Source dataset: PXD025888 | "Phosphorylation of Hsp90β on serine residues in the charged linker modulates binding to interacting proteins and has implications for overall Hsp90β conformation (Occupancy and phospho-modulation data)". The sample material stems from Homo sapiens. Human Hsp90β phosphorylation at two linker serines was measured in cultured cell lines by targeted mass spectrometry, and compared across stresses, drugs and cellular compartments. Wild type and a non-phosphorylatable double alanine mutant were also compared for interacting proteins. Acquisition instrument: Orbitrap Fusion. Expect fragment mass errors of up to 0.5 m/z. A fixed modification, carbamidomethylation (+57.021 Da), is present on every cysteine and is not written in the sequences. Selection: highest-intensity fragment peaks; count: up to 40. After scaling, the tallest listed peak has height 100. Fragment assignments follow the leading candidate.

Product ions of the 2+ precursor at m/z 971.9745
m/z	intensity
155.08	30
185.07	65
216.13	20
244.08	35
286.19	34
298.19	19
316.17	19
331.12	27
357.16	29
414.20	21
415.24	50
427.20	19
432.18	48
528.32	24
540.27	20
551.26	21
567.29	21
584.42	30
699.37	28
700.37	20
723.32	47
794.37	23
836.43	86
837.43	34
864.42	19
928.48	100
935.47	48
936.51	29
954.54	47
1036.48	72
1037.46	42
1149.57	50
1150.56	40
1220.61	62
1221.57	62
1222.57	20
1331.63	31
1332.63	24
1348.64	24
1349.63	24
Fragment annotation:
155.08,y1
286.19,y2
357.16,y3
584.42,y5
699.37,y6
836.43,y7
935.47,y8
1036.48,y9
1149.57,y10
1220.61,y11
1348.64,y12
432.18,b4
723.32,b6
794.37,b7
414.20,b4-H2O
567.29,y5-NH3 or a5
837.43,y7 isotope
936.51,y8 isotope
1037.46,y9 isotope
1150.56,y10 isotope
1349.63,y12 isotope
Best hit: TSQDYQALTVHDNLAMK[+8.0142]
Conf.: 0.99
Formula: C76[13C]6H131N21[15N]2O29S
Theoretical neutral mass: 1941.9346 Da
Precursor error: -0.1 ppm
Matched intensity: 56%
Protein match: Condensin complex subunit 3 (NCAPG, Q9BPX3)
Protein's organism: Homo sapiens
Neutral mass: 1941.934 Da